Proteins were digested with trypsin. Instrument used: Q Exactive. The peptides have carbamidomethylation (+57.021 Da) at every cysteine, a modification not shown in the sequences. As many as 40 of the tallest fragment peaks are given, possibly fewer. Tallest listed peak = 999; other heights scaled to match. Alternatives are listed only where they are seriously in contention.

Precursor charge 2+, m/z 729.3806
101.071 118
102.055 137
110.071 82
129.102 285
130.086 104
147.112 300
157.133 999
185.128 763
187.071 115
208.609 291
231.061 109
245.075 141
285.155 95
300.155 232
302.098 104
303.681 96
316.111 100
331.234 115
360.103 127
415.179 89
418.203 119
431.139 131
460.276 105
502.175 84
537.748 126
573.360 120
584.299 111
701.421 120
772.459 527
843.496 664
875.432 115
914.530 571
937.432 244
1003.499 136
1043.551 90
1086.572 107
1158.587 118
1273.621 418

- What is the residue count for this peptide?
  14 residues in total.

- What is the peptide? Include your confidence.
  1. LADDEAAAQLEAIK | confident, 99%

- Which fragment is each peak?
  101.071 imm(Q), 102.055 imm(E), 129.102 y1-H2O, 130.086 y1-NH3, 147.112 y1, 157.133 a2, 185.128 b2, 187.071 internal-AD, 231.061 internal-DD, 245.075 internal-DE, 300.155 b3, 302.098 internal-ADD, 316.111 internal-DEA, 331.234 y3, 360.103 internal-DDE, 415.179 b4, 431.139 internal-ADDE, 460.276 y4, 573.360 y5, 701.421 y6, 772.459 y7, 843.496 y8, 914.530 y9, 1273.621 y12

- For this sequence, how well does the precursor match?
  The calculated m/z equals 729.3777; accordingly, the error equals +3.9 ppm.

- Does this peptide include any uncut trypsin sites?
  Count: 0.

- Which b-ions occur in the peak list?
  b2, b3 and b4.

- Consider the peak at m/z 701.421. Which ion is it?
  You are looking at y6 at m/z 701.421, which corresponds to the last 6 residues (QLEAIK), charge 1+.